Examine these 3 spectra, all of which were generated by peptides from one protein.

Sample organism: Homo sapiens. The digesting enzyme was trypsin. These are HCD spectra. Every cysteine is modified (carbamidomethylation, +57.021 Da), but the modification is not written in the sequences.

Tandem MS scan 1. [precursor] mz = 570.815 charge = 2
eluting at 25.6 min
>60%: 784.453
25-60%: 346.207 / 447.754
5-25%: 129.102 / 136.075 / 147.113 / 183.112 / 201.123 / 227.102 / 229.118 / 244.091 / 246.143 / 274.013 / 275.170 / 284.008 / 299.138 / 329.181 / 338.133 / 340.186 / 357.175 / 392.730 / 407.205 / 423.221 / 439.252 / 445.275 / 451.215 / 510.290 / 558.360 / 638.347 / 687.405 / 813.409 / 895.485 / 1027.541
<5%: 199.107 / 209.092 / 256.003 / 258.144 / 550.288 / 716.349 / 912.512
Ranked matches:
1. LN[+0.9840]QPELVAQK 0.99
Ion assignments: 129.102 = y1-H2O, 147.113 = y1, 199.107 = int PE-CO, 201.123 = a2, 209.092 = int PE-H2O, 227.102 = int PE, 229.118 = b2, 244.091 = int N[+0.9840]Q, 258.144 = y2-NH3, 275.170 = y2, 329.181 = a3, 340.186 = int PEL, 346.207 = y3, 357.175 = b3, 392.730 = y7++, 439.252 = int PELV, 445.275 = y4, 447.754 = y8-H2O++, 510.290 = int PELVA, 558.360 = y5, 638.347 = int PELVAQ, 687.405 = y6, 784.453 = y7, 895.485 = y8-NH3, 912.512 = y8, 1027.541 = y9

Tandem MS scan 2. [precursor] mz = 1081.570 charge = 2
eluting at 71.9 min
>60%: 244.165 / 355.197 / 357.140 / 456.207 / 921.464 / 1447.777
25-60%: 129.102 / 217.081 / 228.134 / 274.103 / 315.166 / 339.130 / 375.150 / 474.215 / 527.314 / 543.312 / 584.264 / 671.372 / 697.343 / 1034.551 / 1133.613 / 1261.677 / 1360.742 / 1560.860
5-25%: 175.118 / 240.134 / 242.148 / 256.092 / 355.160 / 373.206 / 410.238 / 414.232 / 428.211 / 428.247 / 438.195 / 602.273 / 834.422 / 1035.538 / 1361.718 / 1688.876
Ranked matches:
1. TDGTVQLSVQVISYQGIEPK 0.99
Ion assignments: 129.102 = y1-H2O, 217.081 = b2, 228.134 = int VQ, 242.148 = int QL, 244.165 = y2, 256.092 = b3-H2O, 274.103 = b3, 315.166 = int SVQ, 355.197 = y3-H2O, 357.140 = b4-H2O, 373.206 = y3, 375.150 = b4, 414.232 = int SVQV, 428.211 = int QGIE, 428.247 = int VQLS, 456.207 = b5-H2O, 474.215 = b5, 543.312 = y5, 584.264 = b6-H2O, 602.273 = b6, 671.372 = y6, 697.343 = b7-H2O, 834.422 = y7, 921.464 = y8, 1034.551 = y9, 1133.613 = y10, 1261.677 = y11, 1360.742 = y12, 1447.777 = y13, 1560.860 = y14

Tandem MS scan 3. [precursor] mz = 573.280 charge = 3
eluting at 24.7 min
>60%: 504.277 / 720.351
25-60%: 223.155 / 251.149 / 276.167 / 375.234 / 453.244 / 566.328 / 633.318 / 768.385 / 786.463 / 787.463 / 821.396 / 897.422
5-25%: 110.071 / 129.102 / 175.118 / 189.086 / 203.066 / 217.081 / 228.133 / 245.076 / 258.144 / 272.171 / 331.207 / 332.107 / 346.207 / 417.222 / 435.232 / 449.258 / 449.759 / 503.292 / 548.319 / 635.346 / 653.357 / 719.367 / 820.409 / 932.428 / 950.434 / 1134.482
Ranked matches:
1. HITTISDETSEQ[+0.9840]VTR 0.99
Ion assignments: 110.071 = imm H, 175.118 = y1, 189.086 = int TS, 203.066 = int SD, 217.081 = int SE, 223.155 = a2, 245.076 = int DE, 251.149 = b2, 276.167 = y2, 332.107 = int SDE, 375.234 = y3, 435.232 = b4-H2O, 453.244 = b4, 504.277 = y4, 548.319 = b5-H2O, 566.328 = b5, 633.318 = y5, 635.346 = b6-H2O, 653.357 = b6, 720.351 = y6, 768.385 = b7, 821.396 = y7, 897.422 = b8, 932.428 = y8-H2O, 950.434 = y8, 1134.482 = y10-H2O

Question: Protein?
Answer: GA-binding protein alpha chain (GABPA, Q06546).

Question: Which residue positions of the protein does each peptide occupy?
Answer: TDGTVQLSVQVISYQGIEPK (88-107), HITTISDETSEQVTR (151-165), LNQPELVAQK (350-359).

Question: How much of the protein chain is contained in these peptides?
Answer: A total of 45 of 454 residues (10%).